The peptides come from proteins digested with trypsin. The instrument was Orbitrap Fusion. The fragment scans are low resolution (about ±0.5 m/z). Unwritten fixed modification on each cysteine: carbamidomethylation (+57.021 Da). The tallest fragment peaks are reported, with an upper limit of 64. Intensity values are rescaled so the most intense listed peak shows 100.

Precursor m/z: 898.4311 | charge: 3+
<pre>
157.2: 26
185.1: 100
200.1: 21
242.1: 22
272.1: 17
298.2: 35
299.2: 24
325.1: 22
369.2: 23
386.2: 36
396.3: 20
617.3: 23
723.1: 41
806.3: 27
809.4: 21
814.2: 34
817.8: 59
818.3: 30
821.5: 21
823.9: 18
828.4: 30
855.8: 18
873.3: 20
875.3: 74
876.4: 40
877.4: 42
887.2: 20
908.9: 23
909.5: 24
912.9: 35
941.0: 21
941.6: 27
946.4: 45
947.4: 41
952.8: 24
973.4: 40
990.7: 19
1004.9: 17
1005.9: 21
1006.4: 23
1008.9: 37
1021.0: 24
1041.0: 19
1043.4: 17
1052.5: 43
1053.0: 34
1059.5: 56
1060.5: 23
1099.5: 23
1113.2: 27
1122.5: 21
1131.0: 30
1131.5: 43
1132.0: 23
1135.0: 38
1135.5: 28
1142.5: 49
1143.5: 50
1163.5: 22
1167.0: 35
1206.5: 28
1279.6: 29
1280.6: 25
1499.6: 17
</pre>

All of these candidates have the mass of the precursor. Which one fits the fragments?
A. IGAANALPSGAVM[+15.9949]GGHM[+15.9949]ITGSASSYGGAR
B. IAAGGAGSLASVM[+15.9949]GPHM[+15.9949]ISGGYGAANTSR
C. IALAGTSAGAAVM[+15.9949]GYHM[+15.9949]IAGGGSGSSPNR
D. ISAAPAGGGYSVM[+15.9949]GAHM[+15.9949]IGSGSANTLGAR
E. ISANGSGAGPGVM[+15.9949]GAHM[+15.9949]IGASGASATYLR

Choose C, IALAGTSAGAAVM[+15.9949]GYHM[+15.9949]IAGGGSGSSPNR.

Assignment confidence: near certain, 99%
Annotated peaks:
157.2	a2
185.1	b2
272.1	y2-NH3
298.2	b3
369.2	b4 or y3-NH3
386.2	y3
617.3	y6
723.1	y23^3
809.4	b17-H2O^2 or b17-NH3^2
817.8	b17^2
818.3	y9
855.8	y17^2
875.3	y10
876.4	y10 M+1
941.0	y19^2
946.4	y11
1004.9	y21^2
1041.0	y22^2
1059.5	y12
1060.5	y12 M+1
1163.5	y25^2
1206.5	y13